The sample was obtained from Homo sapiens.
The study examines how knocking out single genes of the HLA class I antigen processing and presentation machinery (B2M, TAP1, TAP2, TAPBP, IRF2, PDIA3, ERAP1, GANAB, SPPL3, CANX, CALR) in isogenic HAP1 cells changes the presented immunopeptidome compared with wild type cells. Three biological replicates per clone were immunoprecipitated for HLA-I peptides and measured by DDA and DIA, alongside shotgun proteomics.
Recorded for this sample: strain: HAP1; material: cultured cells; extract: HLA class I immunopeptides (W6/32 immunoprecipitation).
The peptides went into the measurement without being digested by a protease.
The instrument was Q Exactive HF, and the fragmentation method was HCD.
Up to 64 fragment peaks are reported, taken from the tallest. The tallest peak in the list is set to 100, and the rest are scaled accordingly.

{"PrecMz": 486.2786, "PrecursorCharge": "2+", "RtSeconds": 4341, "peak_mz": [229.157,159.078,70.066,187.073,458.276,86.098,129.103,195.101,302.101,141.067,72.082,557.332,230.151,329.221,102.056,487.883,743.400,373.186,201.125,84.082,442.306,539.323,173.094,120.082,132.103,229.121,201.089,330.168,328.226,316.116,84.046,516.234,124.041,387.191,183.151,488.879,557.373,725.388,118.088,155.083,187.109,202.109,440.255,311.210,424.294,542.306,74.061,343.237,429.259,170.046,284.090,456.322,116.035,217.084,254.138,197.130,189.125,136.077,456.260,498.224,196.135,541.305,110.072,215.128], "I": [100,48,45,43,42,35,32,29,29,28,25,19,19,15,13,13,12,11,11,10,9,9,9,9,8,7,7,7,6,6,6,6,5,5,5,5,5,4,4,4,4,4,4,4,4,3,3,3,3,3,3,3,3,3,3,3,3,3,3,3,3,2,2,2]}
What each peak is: 132.103 (y1); 229.157 (y2); 328.226 (y3); 456.322 (y4); 557.373 (y5); 187.073 (b2); 302.101 (b3); 516.234 (b5); 743.400 (b7); 284.090 (b3-H2O); 498.224 (b5-H2O); 725.388 (b7-H2O); 159.078 (a2); 197.130 (internal VP); 201.125 (internal DL-CO); 229.121 (internal DL); 230.151 (internal TK); 311.210 (internal TKV-H2O); 329.221 (internal TKV); 330.168 (internal DLT); 343.237 (internal LTK); 442.306 (internal LTKV); 70.066 (immonium P); 72.082 (immonium V); 74.061 (immonium T); 84.046 (immonium E-H2O); 84.082 (immonium K-NH3); 86.098 (immonium L/I); 102.056 (immonium E)
Leading candidate: GEDLTKVPL (99%)
Modifications: none
Chemical formula: C43H74N10O15
Share of listed intensity explained: 62%
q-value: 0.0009
Species: Homo sapiens
Order not fixed by the main ion series: G1-E2